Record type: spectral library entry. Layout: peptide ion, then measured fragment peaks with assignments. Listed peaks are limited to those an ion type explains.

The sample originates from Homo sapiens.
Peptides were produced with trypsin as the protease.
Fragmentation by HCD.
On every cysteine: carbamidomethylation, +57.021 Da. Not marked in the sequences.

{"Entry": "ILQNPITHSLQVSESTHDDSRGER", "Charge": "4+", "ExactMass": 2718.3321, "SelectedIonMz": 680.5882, "mz_array": [101.071,110.072,175.119,199.180,227.175,302.661,580.256,604.315,644.780,688.293,737.827,751.026,789.043,789.376,793.346,801.865,858.400,901.915,970.448,1020.974,1126.033], "intensity_array": [447,474,642,999,368,326,228,206,227,631,519,889,294,530,237,374,263,495,528,523,357], "ion": ["imm(Q)","imm(H)","y1","a2","b2","y5^2","y10^2","y5","y11^2","y12^2","y13^2","y20^3","y21^3","y21^3+i","y14-NH3^2","y14^2","y15^2","y16^2","y17^2","y18^2","y20^2"]}
Conf.: 0.99

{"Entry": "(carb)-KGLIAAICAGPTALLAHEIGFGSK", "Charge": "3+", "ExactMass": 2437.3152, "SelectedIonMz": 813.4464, "mz_array": [120.081,129.102,130.086,133.043,144.113,147.113,157.133,185.128,199.180,227.175,229.129,232.075,256.165,289.097,291.166,325.187,342.213,345.160,355.232,416.197,438.269,495.255,509.309,580.347,608.339,720.894,749.404,784.921,855.931,864.938,874.439,945.475,1058.557,1171.642,1242.673,1343.727,1440.783,1497.799,1568.829], "intensity_array": [251,543,106,145,172,159,258,213,166,135,329,140,172,305,147,896,999,247,201,174,147,336,106,152,290,228,338,177,160,359,501,613,446,274,209,105,636,618,342], "ion": ["imm(F)","y1-H2O","y1-NH3","imm(C(cam))","a1","y1","internal IA-CO","internal IA","internal LI-CO","internal LI","b2","internal CA","internal IAA","internal CAG","y3","b3-NH3","b3","internal AIC","internal GLIA","internal AAIC","b4-NH3","y5","b5-NH3","b6-NH3","y6","y14^2","y15^2","y16^2","y17-H2O^2","y17^2","y8","y9","y10","y11","y12","y13","y14","y15","y16"]}
Conf.: 0.98